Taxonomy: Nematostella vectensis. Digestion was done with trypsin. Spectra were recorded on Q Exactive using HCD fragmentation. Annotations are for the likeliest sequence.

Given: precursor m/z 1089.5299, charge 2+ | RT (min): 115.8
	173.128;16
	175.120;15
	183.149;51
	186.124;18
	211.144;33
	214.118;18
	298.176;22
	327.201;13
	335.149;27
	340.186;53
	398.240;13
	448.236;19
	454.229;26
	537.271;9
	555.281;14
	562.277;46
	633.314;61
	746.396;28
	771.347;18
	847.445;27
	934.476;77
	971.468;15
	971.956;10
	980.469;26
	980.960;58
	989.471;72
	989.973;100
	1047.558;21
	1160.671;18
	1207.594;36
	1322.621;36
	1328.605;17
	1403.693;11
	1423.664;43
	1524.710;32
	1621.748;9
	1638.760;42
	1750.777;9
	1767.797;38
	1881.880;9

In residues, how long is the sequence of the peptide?
A total of 19 residues.

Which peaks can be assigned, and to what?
{"173.128": "a2", "175.120": "y1", "183.149": "int. LP-CO", "211.144": "int. LP", "298.176": "b3", "335.149": "y2", "340.186": "int. PIE", "448.236": "y3", "454.229": "int. PIEN", "562.277": "y4", "633.314": "y5", "746.396": "y6", "847.445": "y7", "934.476": "y8", "971.468": "b9", "980.469": "y17-H2O 2+", "980.960": "y17-NH3 2+", "989.471": "y17 2+", "989.973": "y17 2+ M+1", "1047.558": "y9", "1207.594": "y10", "1322.621": "y11", "1423.664": "y12", "1524.710": "y13", "1638.760": "y14", "1750.777": "y15-NH3", "1767.797": "y15"}

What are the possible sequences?
  SLPIENTTDC(cam)LSTLANLC(cam)R (prob. 99%)

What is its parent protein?
CYRIA/CYRIB Rac1 binding domain-containing protein (NEMVEDRAFT_v1g237060, A7SA43), residues 214 to 232.

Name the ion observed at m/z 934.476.
m/z 934.476 = y8; the last 8 residues (STLANLCR), charge 1+.